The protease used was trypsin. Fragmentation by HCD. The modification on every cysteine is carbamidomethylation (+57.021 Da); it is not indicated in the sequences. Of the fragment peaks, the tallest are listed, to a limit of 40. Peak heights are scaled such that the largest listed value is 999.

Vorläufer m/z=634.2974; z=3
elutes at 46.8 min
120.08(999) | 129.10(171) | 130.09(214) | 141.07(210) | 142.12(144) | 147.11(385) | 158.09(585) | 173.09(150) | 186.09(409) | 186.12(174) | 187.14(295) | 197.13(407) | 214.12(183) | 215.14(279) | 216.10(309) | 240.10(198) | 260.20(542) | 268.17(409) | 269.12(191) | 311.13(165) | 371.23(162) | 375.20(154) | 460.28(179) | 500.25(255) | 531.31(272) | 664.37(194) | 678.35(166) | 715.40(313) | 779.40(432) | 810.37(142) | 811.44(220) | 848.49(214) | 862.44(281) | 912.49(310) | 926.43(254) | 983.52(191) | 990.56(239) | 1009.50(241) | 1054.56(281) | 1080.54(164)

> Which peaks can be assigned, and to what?
120.08 → F immonium
129.10 → y1-H2O
130.09 → y1-NH3
147.11 → y1
158.09 → a2
173.09 → int(AT)
186.09 → b2
186.12 → int(NV-CO)
214.12 → int(NV)
216.10 → int(TN)
260.20 → y2
269.12 → b3-H2O
371.23 → y3-H2O
460.28 → y4
500.25 → b5
531.31 → y5
678.35 → y6
715.40 → y7-CH4SO
779.40 → y7
810.37 → b8-H2O
862.44 → y8-CH4SO
926.43 → y8
1080.54 → y10-CH4SO

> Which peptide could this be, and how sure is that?
NATNVEQAFM[Oxidation]TM[Oxidation]AAEIK - 90%; or NATNVEQSFMTM[Oxidation]AAEIK - 5%
Different peptides fit this precursor.
Likely co-fragmented peptide: LTAATFTVM[Oxidation]GLK (2+), giving b2 215.14, y6 664.37, y7 811.44, y8 912.49, y9 983.52, b10 1009.50, y10 1054.56